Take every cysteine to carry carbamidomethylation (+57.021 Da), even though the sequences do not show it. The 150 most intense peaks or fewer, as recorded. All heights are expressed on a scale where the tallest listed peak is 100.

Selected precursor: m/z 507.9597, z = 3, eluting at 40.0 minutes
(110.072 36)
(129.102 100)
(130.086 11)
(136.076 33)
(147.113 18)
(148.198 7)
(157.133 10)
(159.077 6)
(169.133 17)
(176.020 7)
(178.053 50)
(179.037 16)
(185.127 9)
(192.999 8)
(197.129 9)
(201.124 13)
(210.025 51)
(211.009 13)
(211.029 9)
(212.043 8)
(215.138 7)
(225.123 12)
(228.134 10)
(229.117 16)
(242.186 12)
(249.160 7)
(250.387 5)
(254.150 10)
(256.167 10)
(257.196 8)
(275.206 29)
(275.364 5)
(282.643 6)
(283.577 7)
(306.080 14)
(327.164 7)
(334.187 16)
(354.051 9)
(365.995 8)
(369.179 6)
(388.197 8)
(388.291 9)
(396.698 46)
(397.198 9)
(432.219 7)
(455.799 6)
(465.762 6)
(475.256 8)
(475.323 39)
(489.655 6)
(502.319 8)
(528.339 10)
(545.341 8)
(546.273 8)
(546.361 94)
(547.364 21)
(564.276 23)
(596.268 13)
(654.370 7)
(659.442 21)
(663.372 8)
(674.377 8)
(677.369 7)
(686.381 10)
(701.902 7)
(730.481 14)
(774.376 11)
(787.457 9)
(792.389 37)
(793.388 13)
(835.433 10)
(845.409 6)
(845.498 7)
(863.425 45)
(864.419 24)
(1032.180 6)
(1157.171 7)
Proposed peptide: PVHTELDALASLKK 99%
Monoisotopic mass: 1520.8562 Da; Bonds covered: 11 of 13; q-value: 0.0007; Precursor neutral mass: 1520.857 Da; Residues the ladder does not order: P1-V2, T4-E5
Fragment annotation:
110.07	imm. H
129.10	y1-H2O
130.09	y1-NH3
147.11	y1
157.13	int. AL-CO
159.08	int. AS
169.13	a2
185.13	int. AL
197.13	b2
201.12	int. SL
229.12	int. LD
242.19	int. LK
256.17	int. ALA
257.20	y2-H2O
275.21	y2
282.64	b5++
334.19	b3
388.29	y3
396.70	b7++
397.20	b7++ M+1
432.22	b8++
475.32	y4
546.27	b5-H2O
546.36	y5
547.36	y5 M+1
564.28	b5
654.37	y12-H2O++
659.44	y6
663.37	y12++
677.37	b6
730.48	y7
774.38	b7-H2O
792.39	b7
793.39	b7 M+1
835.43	a8
845.41	b8-H2O
845.50	y8
863.43	b8

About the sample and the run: Proteins were cut into peptides with trypsin. Tandem mass spectra were obtained on Q Exactive by means of HCD fragmentation.